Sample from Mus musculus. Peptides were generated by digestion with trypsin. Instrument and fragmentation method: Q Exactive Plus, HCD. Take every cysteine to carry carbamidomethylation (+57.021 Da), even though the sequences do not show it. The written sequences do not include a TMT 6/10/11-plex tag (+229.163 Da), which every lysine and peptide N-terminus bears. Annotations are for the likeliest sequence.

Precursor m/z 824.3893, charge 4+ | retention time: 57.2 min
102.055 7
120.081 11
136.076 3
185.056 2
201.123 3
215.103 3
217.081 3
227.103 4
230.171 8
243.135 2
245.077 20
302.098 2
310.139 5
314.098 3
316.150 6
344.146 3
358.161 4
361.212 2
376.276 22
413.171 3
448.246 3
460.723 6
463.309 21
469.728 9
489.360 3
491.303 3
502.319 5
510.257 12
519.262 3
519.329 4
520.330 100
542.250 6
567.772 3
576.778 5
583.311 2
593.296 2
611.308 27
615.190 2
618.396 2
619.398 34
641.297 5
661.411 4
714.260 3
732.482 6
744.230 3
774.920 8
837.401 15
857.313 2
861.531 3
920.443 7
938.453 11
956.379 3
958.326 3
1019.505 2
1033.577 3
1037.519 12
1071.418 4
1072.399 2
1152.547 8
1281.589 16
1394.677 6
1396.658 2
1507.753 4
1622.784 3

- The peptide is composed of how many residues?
  Peptide length = 25 residues.

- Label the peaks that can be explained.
  y1 376.276
y2 463.309
y3 520.330
y4 619.398
y5 732.482
y6 861.531
y8 1033.577
b1 361.212
b2 448.246
b3 611.308
b5 837.401
b6 938.453
b7 1037.519
b8 1152.547
b9 1281.589
b10 1394.677
b11 1507.753
b12 1622.784
y3-H2O 502.319
b3-H2O 593.296
b6-H2O 920.443
b7-H2O 1019.505
a3 583.311
int(TV) 201.123
int(VD) 215.103
int(DE-CO) 217.081
int(PE) 227.103
int(EI) 243.135
int(DE) 245.077
int(DEG) 302.098
int(TVD) 316.150
int(VDE) 344.146
int(DEI) 358.161
int(PETVD) 542.250
Imm-E 102.055
Imm-Y 136.076
whole tag 230.171

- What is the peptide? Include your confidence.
  1) MSYPETVDEILDVS[+79.9663]EDEGDELVGSK, probability 0.99

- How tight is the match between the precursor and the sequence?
  The mass error is +2.7 ppm, as the calculated m/z is 824.3871.

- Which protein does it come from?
  Ankyrin-1 (Ank1, Q02357), residues 800 to 824.

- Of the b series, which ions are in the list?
  b1, b2, b3, b5, b6, b7, b8, b9, b10, b11 and b12.

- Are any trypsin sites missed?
  There are none.